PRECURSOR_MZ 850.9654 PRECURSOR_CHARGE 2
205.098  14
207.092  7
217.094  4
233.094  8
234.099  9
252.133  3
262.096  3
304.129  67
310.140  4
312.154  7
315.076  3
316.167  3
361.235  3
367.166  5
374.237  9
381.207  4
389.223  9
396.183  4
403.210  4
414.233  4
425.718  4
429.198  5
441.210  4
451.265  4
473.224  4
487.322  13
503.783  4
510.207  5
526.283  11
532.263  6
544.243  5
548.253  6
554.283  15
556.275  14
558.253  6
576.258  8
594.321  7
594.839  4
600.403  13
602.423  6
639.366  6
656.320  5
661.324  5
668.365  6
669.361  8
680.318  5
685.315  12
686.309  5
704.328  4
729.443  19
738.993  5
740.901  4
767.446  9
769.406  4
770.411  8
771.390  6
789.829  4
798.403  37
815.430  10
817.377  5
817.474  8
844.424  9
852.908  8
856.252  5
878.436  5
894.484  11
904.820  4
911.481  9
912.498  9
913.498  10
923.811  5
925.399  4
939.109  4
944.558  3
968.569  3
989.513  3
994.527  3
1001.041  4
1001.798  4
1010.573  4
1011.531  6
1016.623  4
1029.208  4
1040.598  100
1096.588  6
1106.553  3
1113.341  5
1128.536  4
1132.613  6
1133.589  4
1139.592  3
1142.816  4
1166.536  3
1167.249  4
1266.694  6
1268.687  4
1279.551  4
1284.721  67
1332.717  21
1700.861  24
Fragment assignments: y(3) = 374.237; y(4) = 487.322; y(5) = 600.403; y(6) = 729.443; y(9) = 1040.598; y(10)++ = 594.321; y(11) = 1284.721; b(2) = 233.094; b(3) = 304.129; b(6) = 661.324; y(11)-H2O = 1266.694; a(2) = 205.098; internal PDV = 312.154; internal MAI = 316.167; internal PFPDV = 556.275; internal PFPDVE = 685.315
Proposed peptide: TMAIPFPDVELIVQK [99%]
PTMs: none | Chemical formula: C79H129N17O22S | Calculated mass: 1699.9219 Da | Mass error: -3.3 ppm | Intensity explained: 41% | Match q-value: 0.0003 | Organism: Mus musculus | Measured neutral mass: 1699.916 Da

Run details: The sample under study is from Mus musculus. The sample: material: sperm from caudal epididymis; time: 8 weeks old; multiplexed genotypes: Tmem232 knockout and wild type. Enzyme used for proteolysis: trypsin. What were the spectra measured on? timsTOF Pro. Fragment m/z values are singly charged equivalents where a charge could be assigned, and as recorded otherwise.